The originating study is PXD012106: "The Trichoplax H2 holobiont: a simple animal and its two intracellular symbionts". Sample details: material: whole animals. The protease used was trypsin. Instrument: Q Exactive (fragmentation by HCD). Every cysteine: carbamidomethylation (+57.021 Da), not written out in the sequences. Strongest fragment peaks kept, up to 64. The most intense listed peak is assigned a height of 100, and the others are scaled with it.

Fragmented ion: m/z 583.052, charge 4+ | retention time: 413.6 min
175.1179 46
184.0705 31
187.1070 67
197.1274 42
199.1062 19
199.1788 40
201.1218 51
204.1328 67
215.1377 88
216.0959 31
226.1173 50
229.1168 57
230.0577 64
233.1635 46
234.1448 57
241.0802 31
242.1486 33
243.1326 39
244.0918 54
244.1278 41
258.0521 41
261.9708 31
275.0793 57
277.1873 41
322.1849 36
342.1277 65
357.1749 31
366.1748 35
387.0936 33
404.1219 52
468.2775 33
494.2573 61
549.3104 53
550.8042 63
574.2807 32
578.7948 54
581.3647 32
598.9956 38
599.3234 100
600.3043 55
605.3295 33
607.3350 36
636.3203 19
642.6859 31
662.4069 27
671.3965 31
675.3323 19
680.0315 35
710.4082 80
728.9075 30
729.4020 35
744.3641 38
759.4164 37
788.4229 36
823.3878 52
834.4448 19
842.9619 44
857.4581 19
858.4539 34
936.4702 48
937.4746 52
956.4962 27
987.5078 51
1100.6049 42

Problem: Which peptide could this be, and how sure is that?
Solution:
- CNELQDIDKILAQIERGEGK, confident

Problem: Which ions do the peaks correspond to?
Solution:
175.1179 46 none
184.0705 31 none
187.1070 67 y(2)-NH3+
197.1274 42 none
199.1062 19 none
199.1788 40 none
201.1218 51 none
204.1328 67 y(2)+
215.1377 88 none
216.0959 31 none
226.1173 50 none
229.1168 57 none
230.0577 64 none
233.1635 46 none
234.1448 57 none
241.0802 31 none
242.1486 33 none
243.1326 39 none
244.0918 54 internal-GEG
244.1278 41 none
258.0521 41 b(2)-NH3+
261.9708 31 none
275.0793 57 b(2)+
277.1873 41 none
322.1849 36 none
342.1277 65 none
357.1749 31 internal-NEL
366.1748 35 none
387.0936 33 b(3)-NH3+
404.1219 52 b(3)+
468.2775 33 none
494.2573 61 y(9)++
549.3104 53 none
550.8042 63 y(10)++
574.2807 32 none
578.7948 54 prec-NH3++++
581.3647 32 none
598.9956 38 none
599.3234 100 none
600.3043 55 none
605.3295 33 none
607.3350 36 none
636.3203 19 none
642.6859 31 y(17)+++
662.4069 27 none
671.3965 31 y(12)++
675.3323 19 y(6)+
680.0315 35 none
710.4082 80 none
728.9075 30 y(13)++
729.4020 35 none
744.3641 38 none
759.4164 37 none
788.4229 36 y(7)+
823.3878 52 none
834.4448 19 y(15)-NH3++
842.9619 44 y(15)++
857.4581 19 none
858.4539 34 none
936.4702 48 none
937.4746 52 none
956.4962 27 none
987.5078 51 y(9)+
1100.6049 42 y(10)+

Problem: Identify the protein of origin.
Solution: SWI/SNF-related matrix-associated actin-dependent regulator of chromatin subfamily A member 5 (TRIADDRAFT_60972, B3S9N7, Trichoplax adhaerens), residues 837 to 856.

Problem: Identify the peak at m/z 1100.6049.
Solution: m/z 1100.6049 represents y(10)+, namely the last 10 residues (LAQIERGEGK), charge 1+.